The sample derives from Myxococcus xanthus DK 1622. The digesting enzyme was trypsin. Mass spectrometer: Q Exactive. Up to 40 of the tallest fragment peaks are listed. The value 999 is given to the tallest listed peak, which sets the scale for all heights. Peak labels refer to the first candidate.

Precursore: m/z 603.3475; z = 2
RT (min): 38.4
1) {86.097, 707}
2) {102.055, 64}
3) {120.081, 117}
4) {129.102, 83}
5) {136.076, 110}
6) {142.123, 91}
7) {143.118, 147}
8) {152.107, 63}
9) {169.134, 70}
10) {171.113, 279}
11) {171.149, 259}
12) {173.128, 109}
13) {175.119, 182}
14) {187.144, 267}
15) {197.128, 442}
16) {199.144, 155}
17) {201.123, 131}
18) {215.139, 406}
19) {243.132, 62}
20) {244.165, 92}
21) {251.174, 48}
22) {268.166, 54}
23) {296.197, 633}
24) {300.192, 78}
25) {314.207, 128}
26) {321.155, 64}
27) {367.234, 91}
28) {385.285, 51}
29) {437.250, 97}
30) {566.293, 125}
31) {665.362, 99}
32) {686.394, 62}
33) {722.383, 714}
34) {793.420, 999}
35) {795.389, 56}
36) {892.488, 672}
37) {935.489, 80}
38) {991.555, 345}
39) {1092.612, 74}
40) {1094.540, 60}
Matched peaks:
793.42	y_7
722.38	y_6
86.10	imm. L/I
892.49	y_8
296.20	b_3-H2O
197.13	b_2-H2O
215.14	b_2
991.56	y_9
171.11	internal-VA
187.14	a_2
171.15	internal-VV-CO
175.12	y_1
199.14	internal-VV
143.12	internal-VA-CO
201.12	internal-TV
314.21	b_3
566.29	y_4
136.08	imm. Y
173.13	internal-TV-CO
665.36	y_5
437.25	y_3
300.19	internal-TVV
1092.61	y_10
102.06	imm. E
321.16	y_2-NH3
Proposed sequence: LTVVAGVEVYR - 0.99
Mods: none
Chemical formula: C55H92N14O16
Precursor error: -0.9 ppm
Backbone bonds with an ion: 9 of 10
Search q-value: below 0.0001
Organism: Myxococcus xanthus
Observed mass: 1204.680 Da
Stretches of unproven order: V9-Y10